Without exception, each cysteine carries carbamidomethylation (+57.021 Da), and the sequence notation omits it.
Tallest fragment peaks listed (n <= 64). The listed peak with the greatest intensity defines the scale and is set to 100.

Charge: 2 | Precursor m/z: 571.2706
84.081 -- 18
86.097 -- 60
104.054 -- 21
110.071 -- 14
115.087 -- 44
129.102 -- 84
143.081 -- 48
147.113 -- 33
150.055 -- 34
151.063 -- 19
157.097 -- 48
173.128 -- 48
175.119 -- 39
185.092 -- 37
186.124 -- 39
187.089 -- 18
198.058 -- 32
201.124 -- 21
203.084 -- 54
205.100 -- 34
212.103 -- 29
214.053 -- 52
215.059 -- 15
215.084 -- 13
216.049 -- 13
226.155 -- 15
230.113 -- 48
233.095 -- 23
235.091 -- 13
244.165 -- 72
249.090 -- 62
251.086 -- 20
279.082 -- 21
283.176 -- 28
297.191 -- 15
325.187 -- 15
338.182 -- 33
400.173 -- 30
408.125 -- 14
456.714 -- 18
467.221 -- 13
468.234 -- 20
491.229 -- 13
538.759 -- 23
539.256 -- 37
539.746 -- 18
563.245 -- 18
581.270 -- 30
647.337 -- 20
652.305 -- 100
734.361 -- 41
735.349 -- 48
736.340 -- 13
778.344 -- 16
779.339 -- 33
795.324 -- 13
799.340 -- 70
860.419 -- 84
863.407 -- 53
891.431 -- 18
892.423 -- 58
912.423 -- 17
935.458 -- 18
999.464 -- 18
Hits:
1. AASLM(ox)ANEYR - 0.99
Formula: C47H76N14O17S; Monoisotopic mass: 1140.5234 Da; Matched intensity: 32%; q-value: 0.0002; Source protein: Multifunctional fusion protein (PSYICH_LOCUS15693, A0A9P0GGQ2); Protein positions: 134-143; Neutral mass: 1140.527 Da; Order not shown by the fragments: none
What each peak is: 86.097 = imm. L/I; 104.054 = imm. M; 115.087 = a2; 143.081 = b2; 175.119 = y1; 212.103 = b3-H2O; 230.113 = b3; 325.187 = b4-H2O; 338.182 = y2; 400.173 = y6²⁺; 456.714 = y7²⁺; 467.221 = y3; 491.229 = y8-H2O²⁺; 581.270 = y4; 652.305 = y5; 799.340 = y6; 912.423 = y7; 935.458 = y8-CH4SO; 999.464 = y8

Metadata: Material from Psylliodes chrysocephalus was analysed. Proteins were cut into peptides with trypsin. Instrument: Q Exactive (fragmentation by HCD).